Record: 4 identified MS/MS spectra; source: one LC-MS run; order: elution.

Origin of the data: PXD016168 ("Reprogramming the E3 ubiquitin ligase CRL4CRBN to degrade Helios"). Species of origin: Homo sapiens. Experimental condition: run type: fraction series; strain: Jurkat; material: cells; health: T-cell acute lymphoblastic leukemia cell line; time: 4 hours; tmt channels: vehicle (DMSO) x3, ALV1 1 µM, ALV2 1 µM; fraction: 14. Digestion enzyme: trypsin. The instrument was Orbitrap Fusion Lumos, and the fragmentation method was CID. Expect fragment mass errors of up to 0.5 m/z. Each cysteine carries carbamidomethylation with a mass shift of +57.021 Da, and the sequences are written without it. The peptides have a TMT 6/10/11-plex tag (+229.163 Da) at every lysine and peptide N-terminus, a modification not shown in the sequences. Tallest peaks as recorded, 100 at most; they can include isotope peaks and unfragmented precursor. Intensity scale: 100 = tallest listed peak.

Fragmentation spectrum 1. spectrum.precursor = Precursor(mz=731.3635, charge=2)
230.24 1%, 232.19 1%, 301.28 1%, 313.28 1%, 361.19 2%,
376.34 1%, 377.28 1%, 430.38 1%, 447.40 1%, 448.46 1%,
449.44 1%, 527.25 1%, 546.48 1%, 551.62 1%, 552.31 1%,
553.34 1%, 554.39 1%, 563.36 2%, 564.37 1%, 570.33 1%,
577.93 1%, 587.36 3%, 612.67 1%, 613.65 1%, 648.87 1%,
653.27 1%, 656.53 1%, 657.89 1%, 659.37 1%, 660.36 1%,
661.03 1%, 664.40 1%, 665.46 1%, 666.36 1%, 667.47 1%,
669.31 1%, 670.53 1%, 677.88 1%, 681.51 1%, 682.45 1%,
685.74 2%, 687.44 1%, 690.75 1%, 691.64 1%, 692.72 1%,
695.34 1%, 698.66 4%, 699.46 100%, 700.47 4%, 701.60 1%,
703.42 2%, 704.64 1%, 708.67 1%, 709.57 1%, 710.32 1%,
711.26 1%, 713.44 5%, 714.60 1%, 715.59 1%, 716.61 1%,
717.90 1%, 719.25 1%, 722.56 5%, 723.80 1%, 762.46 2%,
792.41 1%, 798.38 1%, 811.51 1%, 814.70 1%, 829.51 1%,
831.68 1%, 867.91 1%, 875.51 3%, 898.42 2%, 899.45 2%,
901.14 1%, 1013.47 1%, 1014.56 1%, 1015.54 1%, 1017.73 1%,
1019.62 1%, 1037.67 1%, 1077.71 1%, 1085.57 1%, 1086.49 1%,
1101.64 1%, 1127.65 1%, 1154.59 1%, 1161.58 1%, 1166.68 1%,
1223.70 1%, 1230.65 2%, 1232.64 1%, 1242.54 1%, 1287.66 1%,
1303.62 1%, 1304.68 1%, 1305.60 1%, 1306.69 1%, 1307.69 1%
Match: M(ox)AGQEIPEEGR, fairly high, 90%
Chemical formula: C57[13C]4H101N16[15N]O22S
Calculated mass: 1460.7132 Da
Precursor error: -0.5 ppm
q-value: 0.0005
Measured neutral mass: 1460.712 Da
Peak labels:
722.56  p-H2O^2
875.51  b6
587.36  y5

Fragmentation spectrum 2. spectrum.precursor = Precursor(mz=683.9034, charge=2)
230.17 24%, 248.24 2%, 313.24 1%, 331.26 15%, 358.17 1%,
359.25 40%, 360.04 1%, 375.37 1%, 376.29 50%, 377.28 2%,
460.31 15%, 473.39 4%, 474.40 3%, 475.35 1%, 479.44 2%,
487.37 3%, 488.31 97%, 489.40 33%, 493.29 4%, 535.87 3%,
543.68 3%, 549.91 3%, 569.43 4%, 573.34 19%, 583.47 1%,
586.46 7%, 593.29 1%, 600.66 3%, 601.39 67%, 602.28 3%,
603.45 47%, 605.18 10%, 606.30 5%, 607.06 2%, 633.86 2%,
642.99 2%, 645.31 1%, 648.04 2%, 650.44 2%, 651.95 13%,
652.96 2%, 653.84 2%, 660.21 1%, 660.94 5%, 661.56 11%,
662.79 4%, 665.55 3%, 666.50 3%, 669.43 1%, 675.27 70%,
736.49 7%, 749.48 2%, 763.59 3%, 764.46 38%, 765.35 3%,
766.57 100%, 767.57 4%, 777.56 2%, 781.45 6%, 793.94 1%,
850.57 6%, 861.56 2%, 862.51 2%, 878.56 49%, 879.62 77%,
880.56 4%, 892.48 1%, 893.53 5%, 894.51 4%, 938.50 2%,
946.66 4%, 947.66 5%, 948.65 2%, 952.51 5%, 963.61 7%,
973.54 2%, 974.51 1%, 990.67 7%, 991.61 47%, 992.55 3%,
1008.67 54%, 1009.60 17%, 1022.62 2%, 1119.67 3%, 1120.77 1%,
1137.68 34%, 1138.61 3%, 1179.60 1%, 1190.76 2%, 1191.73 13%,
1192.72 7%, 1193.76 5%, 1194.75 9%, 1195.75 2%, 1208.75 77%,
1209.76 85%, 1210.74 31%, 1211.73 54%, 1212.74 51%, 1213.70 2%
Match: EEIYNLK, high, 99%
Chemical formula: C57[13C]8H105N11[15N]2O18
Calculated mass: 1365.7910 Da
Precursor error: +0.9 ppm
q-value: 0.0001
Measured neutral mass: 1365.792 Da
Peak labels:
766.57  y4
488.31  b2
879.62  y5
675.27  p-H2O^2
601.39  b3
1008.67  y6
376.29  y1
878.56  b5
603.45  y3
991.61  b6
359.25  b1
764.46  b4
573.34  a3
1009.60  y6+i
331.26  a1
460.31  a2
990.67  y6-H2O
963.61  a6
586.46  y3-NH3
736.49  a4
767.57  y4+i
880.56  y5+i
765.35  b4+i
602.28  b3+i
992.55  b6+i
862.51  y5-NH3
377.28  y1+i

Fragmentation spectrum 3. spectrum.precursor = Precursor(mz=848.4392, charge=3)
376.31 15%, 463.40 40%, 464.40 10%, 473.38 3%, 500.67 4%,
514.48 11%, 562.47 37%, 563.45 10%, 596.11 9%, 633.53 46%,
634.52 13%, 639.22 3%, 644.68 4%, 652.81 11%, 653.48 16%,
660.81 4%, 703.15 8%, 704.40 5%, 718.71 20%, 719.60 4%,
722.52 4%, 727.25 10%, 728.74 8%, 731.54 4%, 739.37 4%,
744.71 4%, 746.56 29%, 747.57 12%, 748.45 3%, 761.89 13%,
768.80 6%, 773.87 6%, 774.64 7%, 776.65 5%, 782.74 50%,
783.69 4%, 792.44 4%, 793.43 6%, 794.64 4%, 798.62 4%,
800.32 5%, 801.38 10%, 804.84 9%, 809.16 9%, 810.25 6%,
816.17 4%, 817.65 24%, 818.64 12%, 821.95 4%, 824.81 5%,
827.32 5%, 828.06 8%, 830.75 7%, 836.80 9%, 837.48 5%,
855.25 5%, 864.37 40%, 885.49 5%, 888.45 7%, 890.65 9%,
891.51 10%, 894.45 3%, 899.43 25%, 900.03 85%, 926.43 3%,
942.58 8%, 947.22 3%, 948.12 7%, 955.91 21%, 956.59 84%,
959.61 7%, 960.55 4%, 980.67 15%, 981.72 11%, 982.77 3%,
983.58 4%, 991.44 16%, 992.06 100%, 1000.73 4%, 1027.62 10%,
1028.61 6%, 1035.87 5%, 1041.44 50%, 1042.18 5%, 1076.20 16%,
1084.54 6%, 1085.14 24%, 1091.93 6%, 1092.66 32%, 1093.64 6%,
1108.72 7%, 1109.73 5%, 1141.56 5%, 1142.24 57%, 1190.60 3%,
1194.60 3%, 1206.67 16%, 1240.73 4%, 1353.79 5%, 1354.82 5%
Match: LCSWNHYNMQYALAVSK, high, 99%
Chemical formula: C109[13C]8H177N27[15N]2O30S2
Calculated mass: 2542.2867 Da
Precursor error: +3.6 ppm
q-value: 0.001
Measured neutral mass: 2542.296 Da
Peak labels:
1041.44  b15^2
782.74  b10^2
633.53  y4
864.37  b11^2
463.40  y2
562.47  y3
746.56  y5
899.43  b12^2
817.65  y6
955.91  b13^2
718.71  b9^2
991.44  b14^2
980.67  y7
376.31  y1
634.52  y4+i
818.64  y6+i
747.57  y5+i
514.48  b6^2
652.81  b8^2
981.72  y7+i
563.45  y3+i
1027.62  b6
464.40  y2+i
890.65  b12-H2O^2 or b5
596.11  b7^2
1108.72  y8
1028.61  b6+i
1354.82  y10+i
1109.73  y8+i
1353.79  y10
1190.60  b7

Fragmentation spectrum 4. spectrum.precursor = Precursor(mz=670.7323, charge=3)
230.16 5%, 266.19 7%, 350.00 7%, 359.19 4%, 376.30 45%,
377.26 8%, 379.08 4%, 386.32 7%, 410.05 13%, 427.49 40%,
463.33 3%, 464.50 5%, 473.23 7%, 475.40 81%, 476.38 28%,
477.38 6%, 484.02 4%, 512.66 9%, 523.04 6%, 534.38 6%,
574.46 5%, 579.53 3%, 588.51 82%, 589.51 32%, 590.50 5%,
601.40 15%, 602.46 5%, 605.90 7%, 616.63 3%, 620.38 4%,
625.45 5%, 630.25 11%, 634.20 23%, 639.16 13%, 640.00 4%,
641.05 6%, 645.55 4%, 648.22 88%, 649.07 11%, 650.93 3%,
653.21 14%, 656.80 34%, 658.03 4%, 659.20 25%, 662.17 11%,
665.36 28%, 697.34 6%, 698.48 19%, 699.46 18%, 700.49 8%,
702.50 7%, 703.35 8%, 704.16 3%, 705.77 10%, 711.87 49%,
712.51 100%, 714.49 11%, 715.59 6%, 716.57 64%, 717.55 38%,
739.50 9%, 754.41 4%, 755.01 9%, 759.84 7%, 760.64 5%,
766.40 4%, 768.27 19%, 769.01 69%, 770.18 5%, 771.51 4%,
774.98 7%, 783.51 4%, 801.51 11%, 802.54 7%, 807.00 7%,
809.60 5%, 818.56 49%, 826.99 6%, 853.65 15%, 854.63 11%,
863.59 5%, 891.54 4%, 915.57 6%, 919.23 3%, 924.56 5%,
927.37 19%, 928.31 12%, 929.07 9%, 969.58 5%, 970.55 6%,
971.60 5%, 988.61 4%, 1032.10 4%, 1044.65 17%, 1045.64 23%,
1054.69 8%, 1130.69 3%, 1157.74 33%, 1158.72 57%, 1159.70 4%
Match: ELEISWGLHQIVK, high, 99%
Chemical formula: C88[13C]8H154N20[15N]2O24
Calculated mass: 2009.1715 Da
Precursor error: +1.8 ppm
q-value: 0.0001
Measured neutral mass: 2009.175 Da
Peak labels:
648.22  b9^2
588.51  y3
475.40  y2
716.57  y4
711.87  b10^2
376.30  y1
427.49  y5^2
717.55  y4+i
1157.74  b8
589.51  y3+i
476.38  y2+i
698.48  y4-H2O
1044.65  b7
601.40  b3
853.65  y5
639.16  b9-H2O^2
801.51  b5
714.49  b4
705.77  y10^2
512.66  y7^2
377.26  y1+i
802.54  b5+i
715.59  b4+i
602.46  b3+i
969.58  b6-H2O
484.02  y6^2
783.51  b5-H2O